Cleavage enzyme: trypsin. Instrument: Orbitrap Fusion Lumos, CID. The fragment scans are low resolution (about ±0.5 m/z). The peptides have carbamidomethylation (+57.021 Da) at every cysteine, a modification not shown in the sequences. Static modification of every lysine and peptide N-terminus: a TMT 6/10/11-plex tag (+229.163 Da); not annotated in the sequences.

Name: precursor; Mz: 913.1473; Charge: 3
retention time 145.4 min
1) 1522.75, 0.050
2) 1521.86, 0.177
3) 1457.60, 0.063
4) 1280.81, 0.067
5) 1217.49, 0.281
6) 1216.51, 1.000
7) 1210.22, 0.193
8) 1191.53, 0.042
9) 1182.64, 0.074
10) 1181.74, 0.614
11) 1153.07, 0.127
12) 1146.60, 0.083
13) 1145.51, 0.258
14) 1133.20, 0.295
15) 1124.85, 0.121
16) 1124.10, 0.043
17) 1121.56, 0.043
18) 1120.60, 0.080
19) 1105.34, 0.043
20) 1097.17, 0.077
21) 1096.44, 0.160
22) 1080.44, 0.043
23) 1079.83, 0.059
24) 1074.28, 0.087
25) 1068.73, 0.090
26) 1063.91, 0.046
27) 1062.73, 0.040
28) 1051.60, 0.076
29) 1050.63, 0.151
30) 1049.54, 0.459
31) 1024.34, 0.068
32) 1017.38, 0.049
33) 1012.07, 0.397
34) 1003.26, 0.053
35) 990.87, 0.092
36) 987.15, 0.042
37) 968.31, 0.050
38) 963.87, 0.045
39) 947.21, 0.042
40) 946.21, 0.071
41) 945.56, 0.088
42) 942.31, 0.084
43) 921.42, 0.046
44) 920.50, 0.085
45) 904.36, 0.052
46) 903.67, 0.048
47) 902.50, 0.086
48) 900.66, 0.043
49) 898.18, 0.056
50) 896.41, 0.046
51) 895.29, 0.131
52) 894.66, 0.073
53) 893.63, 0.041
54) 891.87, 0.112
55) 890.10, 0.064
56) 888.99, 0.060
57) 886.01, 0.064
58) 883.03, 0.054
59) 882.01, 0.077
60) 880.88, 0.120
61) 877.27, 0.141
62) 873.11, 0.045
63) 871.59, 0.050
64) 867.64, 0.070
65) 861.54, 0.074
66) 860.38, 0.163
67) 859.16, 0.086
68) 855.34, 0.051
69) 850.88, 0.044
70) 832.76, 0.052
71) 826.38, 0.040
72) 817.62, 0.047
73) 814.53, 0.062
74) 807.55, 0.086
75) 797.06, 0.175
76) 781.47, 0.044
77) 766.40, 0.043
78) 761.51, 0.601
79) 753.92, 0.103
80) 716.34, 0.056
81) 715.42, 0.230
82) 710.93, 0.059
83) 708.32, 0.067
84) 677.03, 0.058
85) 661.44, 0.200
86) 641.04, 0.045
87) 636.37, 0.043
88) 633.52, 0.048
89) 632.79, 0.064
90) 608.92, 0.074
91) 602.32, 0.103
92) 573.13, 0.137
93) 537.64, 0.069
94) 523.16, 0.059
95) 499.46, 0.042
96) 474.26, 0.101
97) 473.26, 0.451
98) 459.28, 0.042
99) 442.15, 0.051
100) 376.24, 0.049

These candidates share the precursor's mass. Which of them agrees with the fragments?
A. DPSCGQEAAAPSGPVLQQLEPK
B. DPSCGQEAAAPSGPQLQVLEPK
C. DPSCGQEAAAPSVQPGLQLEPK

Answer: B, DPSCGQEAAAPSGPQLQVLEPK.

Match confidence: 99%
Explained peaks: 1216.51 b10, 1181.74 b21²⁺, 761.51 y12²⁺, 473.26 y2, 1012.07 b18²⁺, 1133.20 b20²⁺, 1217.49 b10 13C, 1145.51 b9, 715.42 y4, 1521.86 y12, 797.06 y13²⁺, 602.32 y3, 474.26 y2 13C, 1068.73 b19²⁺, 859.16 y15-H2O²⁺, 1146.60 b9 13C, 1280.81 y9, 1457.60 b13, 814.53 y5, 716.34 y4 13C, 442.15 b2, 1522.75 y12 13C, 376.24 y1